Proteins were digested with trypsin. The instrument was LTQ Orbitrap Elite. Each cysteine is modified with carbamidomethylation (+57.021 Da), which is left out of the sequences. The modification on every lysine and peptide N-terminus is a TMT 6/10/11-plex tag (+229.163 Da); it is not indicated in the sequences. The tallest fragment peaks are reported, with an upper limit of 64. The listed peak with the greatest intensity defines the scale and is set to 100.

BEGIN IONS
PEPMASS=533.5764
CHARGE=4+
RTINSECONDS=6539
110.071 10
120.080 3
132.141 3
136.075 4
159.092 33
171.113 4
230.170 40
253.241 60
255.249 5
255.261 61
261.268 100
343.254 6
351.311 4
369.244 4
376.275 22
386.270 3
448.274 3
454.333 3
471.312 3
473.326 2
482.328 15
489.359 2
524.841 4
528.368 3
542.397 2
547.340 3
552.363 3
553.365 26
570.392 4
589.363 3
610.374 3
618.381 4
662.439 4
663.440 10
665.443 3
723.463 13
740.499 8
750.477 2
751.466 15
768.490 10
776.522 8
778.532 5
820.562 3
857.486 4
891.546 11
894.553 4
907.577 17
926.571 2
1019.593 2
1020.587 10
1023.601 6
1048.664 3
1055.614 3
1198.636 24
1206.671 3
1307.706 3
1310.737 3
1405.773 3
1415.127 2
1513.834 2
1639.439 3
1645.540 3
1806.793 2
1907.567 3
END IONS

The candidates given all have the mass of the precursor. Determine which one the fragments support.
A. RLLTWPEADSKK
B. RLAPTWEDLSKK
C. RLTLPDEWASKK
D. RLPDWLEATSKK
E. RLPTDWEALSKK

Candidate B.

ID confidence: 99%
Interpreted peaks:
  230.170 tag ion
  159.092 Imm-W
  553.365 b3-NH3
  1198.636 b8
  376.275 y1
  482.328 b2-NH3
  751.466 b5-NH3
  768.490 b5
  740.499 a5
  570.392 b3
  524.841 y5(2+)
  1048.664 y5
  386.270 b1
  589.363 y6(2+)
  820.562 y3
  750.477 b5-H2O
  542.397 a3